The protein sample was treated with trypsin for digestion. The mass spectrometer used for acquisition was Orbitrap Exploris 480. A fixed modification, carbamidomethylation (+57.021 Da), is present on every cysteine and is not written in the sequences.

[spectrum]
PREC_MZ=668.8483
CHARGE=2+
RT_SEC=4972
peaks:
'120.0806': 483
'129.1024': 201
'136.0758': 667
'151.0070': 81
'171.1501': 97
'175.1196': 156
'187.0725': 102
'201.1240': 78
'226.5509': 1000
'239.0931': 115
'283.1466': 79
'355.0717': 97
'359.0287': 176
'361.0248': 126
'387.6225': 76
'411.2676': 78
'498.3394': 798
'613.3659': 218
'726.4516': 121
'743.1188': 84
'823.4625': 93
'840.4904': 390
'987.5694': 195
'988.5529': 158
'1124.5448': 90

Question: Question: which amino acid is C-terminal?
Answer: Arginine, symbol R.

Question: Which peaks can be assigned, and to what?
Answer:
175.1196: y(1) +R
498.3394: y(4) +PIL
613.3659: y(5) +D
726.4516: y(6) +I
840.4904: y(7) +N
987.5694: y(8) +F
187.0725: b(2) +EG
823.4625: y(7)-NH3
120.0806: imm. F
136.0758: imm. Y

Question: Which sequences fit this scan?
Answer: {"EGYFNIDPILR": "99%"}

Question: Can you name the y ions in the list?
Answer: y1, y4, y5, y6, y7 and y8.

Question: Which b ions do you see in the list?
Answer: b2.